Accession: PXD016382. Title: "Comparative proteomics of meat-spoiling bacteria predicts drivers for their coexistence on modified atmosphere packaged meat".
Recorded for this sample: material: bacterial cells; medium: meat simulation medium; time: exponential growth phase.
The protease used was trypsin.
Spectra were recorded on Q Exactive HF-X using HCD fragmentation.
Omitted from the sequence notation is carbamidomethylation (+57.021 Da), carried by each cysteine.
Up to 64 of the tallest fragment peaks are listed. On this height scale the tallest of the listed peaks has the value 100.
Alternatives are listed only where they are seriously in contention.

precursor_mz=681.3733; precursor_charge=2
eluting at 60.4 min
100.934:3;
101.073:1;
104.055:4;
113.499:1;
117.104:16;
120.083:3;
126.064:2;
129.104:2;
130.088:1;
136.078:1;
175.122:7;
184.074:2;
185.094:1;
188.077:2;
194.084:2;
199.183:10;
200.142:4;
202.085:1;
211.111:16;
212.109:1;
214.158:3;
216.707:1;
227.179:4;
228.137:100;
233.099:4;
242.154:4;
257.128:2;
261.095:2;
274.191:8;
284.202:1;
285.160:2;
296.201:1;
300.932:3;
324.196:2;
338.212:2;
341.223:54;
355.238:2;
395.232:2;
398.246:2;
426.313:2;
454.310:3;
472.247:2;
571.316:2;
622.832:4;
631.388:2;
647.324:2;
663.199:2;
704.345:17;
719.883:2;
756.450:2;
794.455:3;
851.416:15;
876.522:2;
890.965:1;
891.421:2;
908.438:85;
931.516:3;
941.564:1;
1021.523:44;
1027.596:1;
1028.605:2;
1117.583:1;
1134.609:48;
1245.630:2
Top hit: VQLIGFGN[Ammonia-loss]FEVR
Assignment confidence: 0.70
Runners-up: none in contention
Measured neutral mass: 1360.732 Da
Explained peaks: 101.07 = imm Q; 120.08 = imm F; 175.12 = y1+; 199.18 = internal LI-CO; 200.14 = a2+; 211.11 = b2-NH3+; 214.16 = internal QL-CO; 227.18 = internal LI; 228.14 = b2+; 242.15 = internal QL; 274.19 = y2+; 284.20 = internal LIG; 324.20 = b3-NH3+; 341.22 = b3+; 355.24 = internal QLI; 426.31 = a4+; 454.31 = b4+; 622.83 = y11-H2O++; 647.32 = y5+; 704.35 = y6+; 851.42 = y7+; 908.44 = y8+; 1021.52 = y9+; 1117.58 = y10-NH3+; 1134.61 = y10+